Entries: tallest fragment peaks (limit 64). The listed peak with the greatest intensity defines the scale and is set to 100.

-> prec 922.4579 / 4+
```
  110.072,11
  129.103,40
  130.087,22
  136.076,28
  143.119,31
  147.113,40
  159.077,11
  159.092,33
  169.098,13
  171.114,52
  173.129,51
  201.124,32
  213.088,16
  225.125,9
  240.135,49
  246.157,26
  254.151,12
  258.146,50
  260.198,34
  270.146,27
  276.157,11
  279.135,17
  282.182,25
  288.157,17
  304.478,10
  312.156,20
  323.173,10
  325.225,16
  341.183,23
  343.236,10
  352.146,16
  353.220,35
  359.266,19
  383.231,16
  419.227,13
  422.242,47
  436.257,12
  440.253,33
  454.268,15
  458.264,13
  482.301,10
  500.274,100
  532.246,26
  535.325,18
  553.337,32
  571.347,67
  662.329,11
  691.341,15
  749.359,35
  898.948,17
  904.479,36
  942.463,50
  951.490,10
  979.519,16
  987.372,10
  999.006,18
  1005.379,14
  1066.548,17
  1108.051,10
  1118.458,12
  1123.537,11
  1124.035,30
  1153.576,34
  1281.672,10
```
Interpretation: VASISLPTSCASAGTQCLISGWGNTKSSGTSYPDVLK (0.90)
Taxon: Bos taurus
Fragment matches: 129.10 = y1-H2O+ | 130.09 = y1-NH3+ | 136.08 = Y immonium | 143.12 = a2+ | 147.11 = y1+ | 159.08 = int AS | 159.09 = W immonium | 171.11 = b2+ | 173.13 = int SI-CO | 201.12 = int SI | 213.09 = int PD | 240.14 = b3-H2O+ | 258.15 = b3+ | 260.20 = y2+ | 270.15 = int SIS-H2O | 288.16 = int SIS | 312.16 = int PDV | 353.22 = b4-H2O+ | 359.27 = y3+ | 440.25 = b5-H2O+ | 458.26 = b5+ | 553.34 = b6-H2O+ | 571.35 = b6+ | 898.95 = y17++ | 904.48 = y8-H2O+ | 942.46 = y18++ | 979.52 = y9+ | 999.01 = y19++ | 1066.55 = y10+ | 1153.58 = y11+ | 1281.67 = y12+

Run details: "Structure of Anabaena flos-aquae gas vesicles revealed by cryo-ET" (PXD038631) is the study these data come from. The sample was sourced from Dolichospermum flos-aquae 04-10. Cross-linking mass spectrometry of purified native gas vesicles from Anabaena flos-aquae, used to support a cryo-electron tomography structure of the gas vesicle shell. Two runs, one per cross-linker (BS3 or DSSO). Conditions of this sample: material: purified gas vesicles; treatment: cross-linker DSSO. Cleaved with trypsin. The measurements used Q Exactive HF as the mass spectrometer and HCD for fragmentation.